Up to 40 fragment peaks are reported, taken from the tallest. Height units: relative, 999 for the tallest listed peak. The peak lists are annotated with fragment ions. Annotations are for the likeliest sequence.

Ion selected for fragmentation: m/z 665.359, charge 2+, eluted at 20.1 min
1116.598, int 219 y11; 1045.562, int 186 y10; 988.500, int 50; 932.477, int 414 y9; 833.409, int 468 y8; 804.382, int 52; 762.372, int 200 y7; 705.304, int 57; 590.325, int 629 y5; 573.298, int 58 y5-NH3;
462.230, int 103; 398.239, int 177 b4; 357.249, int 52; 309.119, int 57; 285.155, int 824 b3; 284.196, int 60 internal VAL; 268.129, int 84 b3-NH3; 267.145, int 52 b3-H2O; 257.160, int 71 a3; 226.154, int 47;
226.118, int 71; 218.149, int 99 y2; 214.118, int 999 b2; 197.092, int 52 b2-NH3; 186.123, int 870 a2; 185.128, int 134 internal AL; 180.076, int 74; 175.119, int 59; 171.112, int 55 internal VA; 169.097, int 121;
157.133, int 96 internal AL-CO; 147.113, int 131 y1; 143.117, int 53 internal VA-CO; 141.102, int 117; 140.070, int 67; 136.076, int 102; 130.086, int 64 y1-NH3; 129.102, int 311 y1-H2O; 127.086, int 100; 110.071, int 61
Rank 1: NVALVAGDTRDAK
Reliability: almost certain
Modifications: none
Molecular formula: C55H96N18O20
Calculated mass: 1328.7048 Da
Bonds covered: 8 of 12
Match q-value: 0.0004
Protein's organism: Equus caballus

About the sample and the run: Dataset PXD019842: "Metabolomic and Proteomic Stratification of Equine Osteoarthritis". The sample was obtained from Equus caballus. Synovial fluid treated with hyaluronidase and filtered; native or ProteoMiner-depleted; trypsin (plus Lys-C for depleted) digestion; nanoLC Q Exactive, 60, 90 or 120 min gradients. Recorded for this sample: material: synovial fluid; extract: ProteoMiner depleted. The peptides come from proteins digested with trypsin. Tandem mass spectra were obtained on Q Exactive.